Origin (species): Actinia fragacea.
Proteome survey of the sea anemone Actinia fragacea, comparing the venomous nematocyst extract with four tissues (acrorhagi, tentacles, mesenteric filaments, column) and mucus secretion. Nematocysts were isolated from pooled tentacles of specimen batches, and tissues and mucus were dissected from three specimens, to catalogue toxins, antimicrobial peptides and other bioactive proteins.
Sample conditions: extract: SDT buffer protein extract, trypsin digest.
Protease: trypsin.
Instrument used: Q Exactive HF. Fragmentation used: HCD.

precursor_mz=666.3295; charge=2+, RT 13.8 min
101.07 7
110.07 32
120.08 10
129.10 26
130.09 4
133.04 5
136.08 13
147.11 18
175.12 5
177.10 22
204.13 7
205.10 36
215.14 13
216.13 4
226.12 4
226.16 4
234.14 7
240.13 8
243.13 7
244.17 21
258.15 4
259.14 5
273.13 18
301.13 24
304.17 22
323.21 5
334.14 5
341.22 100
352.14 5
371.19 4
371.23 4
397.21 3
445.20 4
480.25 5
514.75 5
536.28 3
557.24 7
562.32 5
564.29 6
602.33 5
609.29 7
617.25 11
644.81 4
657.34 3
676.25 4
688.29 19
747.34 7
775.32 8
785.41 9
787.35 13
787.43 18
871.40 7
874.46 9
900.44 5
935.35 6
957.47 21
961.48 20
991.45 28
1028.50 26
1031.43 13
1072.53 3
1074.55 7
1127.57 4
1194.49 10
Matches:
* GFVAGDSKNDPPK, high, 90%
Modified residues: none
Elemental formula: C58H90N16O20
Theoretical neutral mass: 1330.6517 Da
Error: -5.5 ppm
Share of listed intensity explained: 50%
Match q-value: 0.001
Protein: Elongation factor 1-alpha (LOC116294151, A0A6P8HMH9)
Measured neutral mass: 1330.644 Da
Order not shown by the fragments: G1-F2, S7-D10
Annotation: y3 341.22 | b2 205.10 | b10 991.45 | y1-18 129.10 | y10 1028.50 | b3 304.17 | a2 177.10 | y9 957.47 | y2 244.17 | y1 147.11 | F immonium 120.08 | y7 785.41 | y11(2+) 564.29 | y8 900.44 | y10(2+) 514.75 | y3-18 323.21 | internal SK 216.13 | internal DSKN 445.20 | y11 1127.57 | y2-18 226.16 | y1-17 130.09